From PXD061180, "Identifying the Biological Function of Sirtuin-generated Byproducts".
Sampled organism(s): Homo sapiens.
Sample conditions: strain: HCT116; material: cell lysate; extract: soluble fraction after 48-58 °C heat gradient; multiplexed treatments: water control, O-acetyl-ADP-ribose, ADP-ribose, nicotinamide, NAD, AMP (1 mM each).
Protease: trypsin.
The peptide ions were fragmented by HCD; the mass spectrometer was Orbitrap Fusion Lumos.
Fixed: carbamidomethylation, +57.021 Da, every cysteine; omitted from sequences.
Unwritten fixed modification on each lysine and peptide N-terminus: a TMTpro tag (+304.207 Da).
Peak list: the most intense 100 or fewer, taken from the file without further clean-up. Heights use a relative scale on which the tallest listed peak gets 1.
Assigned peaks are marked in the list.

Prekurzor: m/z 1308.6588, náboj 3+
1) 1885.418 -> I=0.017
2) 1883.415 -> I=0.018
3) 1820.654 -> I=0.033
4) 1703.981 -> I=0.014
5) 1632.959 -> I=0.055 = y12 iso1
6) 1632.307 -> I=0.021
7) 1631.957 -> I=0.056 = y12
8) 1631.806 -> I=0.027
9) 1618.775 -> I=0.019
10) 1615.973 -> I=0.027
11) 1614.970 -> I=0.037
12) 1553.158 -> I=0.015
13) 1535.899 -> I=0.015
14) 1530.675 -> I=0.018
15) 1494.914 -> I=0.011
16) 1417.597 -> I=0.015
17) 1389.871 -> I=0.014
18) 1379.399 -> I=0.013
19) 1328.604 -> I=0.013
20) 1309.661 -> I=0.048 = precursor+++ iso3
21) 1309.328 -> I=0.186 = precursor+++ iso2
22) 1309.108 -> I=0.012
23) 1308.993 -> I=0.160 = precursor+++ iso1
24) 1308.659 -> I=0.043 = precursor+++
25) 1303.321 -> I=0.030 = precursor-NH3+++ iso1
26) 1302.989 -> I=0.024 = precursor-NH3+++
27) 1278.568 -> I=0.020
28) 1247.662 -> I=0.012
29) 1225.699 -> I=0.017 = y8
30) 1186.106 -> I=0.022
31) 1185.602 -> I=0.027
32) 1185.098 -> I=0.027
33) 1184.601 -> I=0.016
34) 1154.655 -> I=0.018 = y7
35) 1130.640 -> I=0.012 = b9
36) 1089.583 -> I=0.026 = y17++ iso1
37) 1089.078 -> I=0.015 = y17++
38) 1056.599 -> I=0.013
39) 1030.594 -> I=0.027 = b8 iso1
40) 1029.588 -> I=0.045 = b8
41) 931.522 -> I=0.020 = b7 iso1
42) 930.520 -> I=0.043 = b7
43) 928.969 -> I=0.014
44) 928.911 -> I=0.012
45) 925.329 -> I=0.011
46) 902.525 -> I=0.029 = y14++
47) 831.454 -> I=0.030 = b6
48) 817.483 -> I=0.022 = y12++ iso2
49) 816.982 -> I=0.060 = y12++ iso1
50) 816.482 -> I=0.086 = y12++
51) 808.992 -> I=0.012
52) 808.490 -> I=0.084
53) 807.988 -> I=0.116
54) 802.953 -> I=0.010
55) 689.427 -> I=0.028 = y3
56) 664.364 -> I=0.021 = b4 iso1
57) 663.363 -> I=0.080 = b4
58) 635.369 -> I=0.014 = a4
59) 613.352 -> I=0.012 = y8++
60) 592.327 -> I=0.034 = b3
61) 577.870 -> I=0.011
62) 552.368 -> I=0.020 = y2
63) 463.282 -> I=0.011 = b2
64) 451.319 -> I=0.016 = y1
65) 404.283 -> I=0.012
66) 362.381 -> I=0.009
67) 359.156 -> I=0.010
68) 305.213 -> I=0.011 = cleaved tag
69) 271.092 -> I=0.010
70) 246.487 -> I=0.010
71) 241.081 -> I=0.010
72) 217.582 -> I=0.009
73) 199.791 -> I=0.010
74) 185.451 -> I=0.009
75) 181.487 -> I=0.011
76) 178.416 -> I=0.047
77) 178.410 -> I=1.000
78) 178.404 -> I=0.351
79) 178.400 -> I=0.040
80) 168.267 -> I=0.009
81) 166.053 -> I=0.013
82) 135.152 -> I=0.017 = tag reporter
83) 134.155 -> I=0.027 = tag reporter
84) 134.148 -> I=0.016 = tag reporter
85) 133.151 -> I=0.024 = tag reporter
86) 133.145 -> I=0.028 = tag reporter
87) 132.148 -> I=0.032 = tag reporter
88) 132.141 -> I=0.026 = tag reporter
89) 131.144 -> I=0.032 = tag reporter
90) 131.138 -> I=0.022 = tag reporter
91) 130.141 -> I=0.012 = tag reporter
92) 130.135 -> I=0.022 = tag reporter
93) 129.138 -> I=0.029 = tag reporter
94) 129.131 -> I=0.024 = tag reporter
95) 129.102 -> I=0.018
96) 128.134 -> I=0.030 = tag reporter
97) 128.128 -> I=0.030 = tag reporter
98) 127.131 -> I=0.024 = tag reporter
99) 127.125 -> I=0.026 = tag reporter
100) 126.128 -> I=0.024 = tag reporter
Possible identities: {"GTEAPAVVTEEEDDDEETAPPVIAPRPDHTK": "99%"}
Modified residues: only the fixed ones; Calculated mass: 3922.9569 Da; Explained intensity: 43%; Backbone bonds with an ion: 15 of 30; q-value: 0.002; Source protein: Serine/threonine-protein kinase PAK 2 (PAK2, Q13177); Position in protein: 161-191; Protein's organism: Homo sapiens; Residues whose order the peaks leave open: G1-T2, P5-A6, E10-D14, D15-E17, T18-A19, P20-I23, P25-D28